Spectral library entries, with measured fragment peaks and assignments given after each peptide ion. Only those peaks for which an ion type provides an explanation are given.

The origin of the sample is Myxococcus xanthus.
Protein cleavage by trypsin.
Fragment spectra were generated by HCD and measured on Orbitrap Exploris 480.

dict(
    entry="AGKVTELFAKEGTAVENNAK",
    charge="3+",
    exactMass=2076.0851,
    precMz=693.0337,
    mzs=[257.160, 338.218, 356.229, 575.283, 580.802, 586.310, 607.324, 616.327, 650.348, 674.342, 687.029, 689.853, 699.401, 745.385, 746.394, 810.919, 811.424, 846.459, 861.440, 903.450, 910.979, 917.507, 1032.495],
    intensities=[26, 14, 45, 22, 19, 15, 64, 17, 15, 23, 26, 17, 15, 16, 19, 13, 17, 22, 67, 43, 100, 17, 43],
    ann=["b3", "b4-18", "b4", "y5", "y11^2+", "b6", "b12-18^2+", "b12^2+", "y18^3+", "y6", "precursor-18^3+", "y13^2+", "b7", "y7", "y14^2+", "y15^2+", "y15^2+ M+1", "b8", "y16^2+", "y9", "y17^2+", "b9", "y10"]
)
Probability: 99%

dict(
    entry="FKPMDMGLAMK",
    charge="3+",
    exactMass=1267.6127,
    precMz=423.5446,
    mzs=[260.145, 276.170, 278.154, 310.152, 349.190, 462.275, 497.239, 519.296, 619.286, 765.370, 807.355],
    intensities=[6, 27, 41, 15, 56, 17, 7, 100, 27, 14, 9],
    ann=["y2-18", "b2", "y2", "b5^2+", "y3", "y4", "y9^2+", "y5", "b5", "y7", "b7"]
)
Probability: 99%

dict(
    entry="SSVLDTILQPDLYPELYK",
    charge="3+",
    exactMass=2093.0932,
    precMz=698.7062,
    mzs=[256.129, 274.139, 310.174, 312.155, 325.182, 326.172, 328.186, 330.165, 340.187, 387.228, 423.260, 443.247, 484.244, 489.235, 502.250, 503.250, 552.304, 569.294, 585.287, 603.303, 624.316, 649.356, 688.390, 716.386, 811.459, 812.419, 829.452, 925.498, 1040.527, 1119.571, 1137.580, 1248.617, 1265.659, 1378.744],
    intensities=[26, 10, 6, 15, 4, 16, 4, 13, 10, 4, 5, 7, 3, 5, 6, 8, 3, 40, 21, 21, 11, 69, 5, 17, 8, 27, 6, 23, 14, 3, 100, 10, 4, 4],
    ann=["b3-18", "b3", "y2", "internal LDT-18", "y5^2+", "internal PDL", "internal VLD", "internal LDT", "internal PEL", "b4", "y3", "internal LDTI", "b5-18", "internal PDLY", "b5", "internal LYPE", "y4", "y9^2+", "b6-18", "b6", "y10-18^2+", "y5", "a7", "b7", "b8-18", "y6", "b8", "y7", "y8", "y9-18", "y9", "y10-17", "y10", "y11"]
)
Probability: 99%

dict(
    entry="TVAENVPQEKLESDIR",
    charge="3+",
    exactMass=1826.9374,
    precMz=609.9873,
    mzs=[254.150, 272.160, 288.203, 315.130, 355.161, 386.204, 414.196, 490.262, 607.822, 614.317, 619.301, 657.355, 705.867, 714.379, 714.877, 725.381, 732.384, 769.897, 778.901, 805.915, 814.417, 860.477, 950.459, 989.516, 1117.581, 1214.639],
    intensities=[3, 10, 92, 43, 8, 17, 14, 7, 91, 3, 13, 12, 3, 14, 14, 4, 15, 6, 18, 4, 100, 10, 3, 17, 8, 87],
    ann=["b3-18", "b3", "y2", "internal AEN", "internal PQE", "y3-17", "internal VAEN", "y4", "y10^2+", "b6", "y5", "y11^2+", "y12-17^2+", "y12^2+", "y12^2+ M+1", "internal PQEKLE", "y6", "y13-18^2+", "y13^2+", "y14-17^2+", "y14^2+", "y7", "b9-18", "y8", "y9", "y10"]
)
Probability: 99%